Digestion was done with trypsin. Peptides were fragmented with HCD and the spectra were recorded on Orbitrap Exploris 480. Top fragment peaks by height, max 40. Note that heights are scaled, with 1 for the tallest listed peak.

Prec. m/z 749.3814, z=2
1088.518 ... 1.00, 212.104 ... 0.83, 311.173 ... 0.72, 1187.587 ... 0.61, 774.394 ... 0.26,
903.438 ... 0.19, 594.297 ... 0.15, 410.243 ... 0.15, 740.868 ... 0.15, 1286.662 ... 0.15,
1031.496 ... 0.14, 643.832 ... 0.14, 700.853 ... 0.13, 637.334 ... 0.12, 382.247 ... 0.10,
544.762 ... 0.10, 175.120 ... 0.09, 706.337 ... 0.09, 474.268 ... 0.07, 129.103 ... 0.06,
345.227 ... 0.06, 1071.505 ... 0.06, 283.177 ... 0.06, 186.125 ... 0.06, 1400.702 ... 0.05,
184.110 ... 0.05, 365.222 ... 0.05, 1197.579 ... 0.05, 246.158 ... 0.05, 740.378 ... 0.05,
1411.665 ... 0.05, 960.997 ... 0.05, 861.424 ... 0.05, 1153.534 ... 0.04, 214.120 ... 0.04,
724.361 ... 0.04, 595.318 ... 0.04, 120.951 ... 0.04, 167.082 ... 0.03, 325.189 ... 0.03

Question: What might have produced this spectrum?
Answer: {"PNVVGQEHYEVAR": "99%"}

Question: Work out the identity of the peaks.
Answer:
mz,ion
175.12,y_1
184.11,a_2
186.13,int. NV-CO
212.10,b_2
214.12,int. NV
246.16,y_2
283.18,a_3
311.17,b_3
345.23,y_3
382.25,a_4
410.24,b_4
474.27,y_4
544.76,y_9 2+
594.30,y_10 2+
595.32,b_6
637.33,y_5
643.83,y_11 2+
700.85,y_12 2+
724.36,b_7
740.38,precursor-H2O 2+
740.87,precursor-NH3 2+
774.39,y_6
861.42,b_8
903.44,y_7
1031.50,y_8
1088.52,y_9
1153.53,b_10
1187.59,y_10
1286.66,y_11
1400.70,y_12

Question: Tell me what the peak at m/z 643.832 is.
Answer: That peak, m/z 643.832, is y_11 2+: the last 11 residues (VVGQEHYEVAR), charge 2+.

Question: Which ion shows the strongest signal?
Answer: m/z 1088.518 is y_9: the last 9 residues (GQEHYEVAR), charge 1+.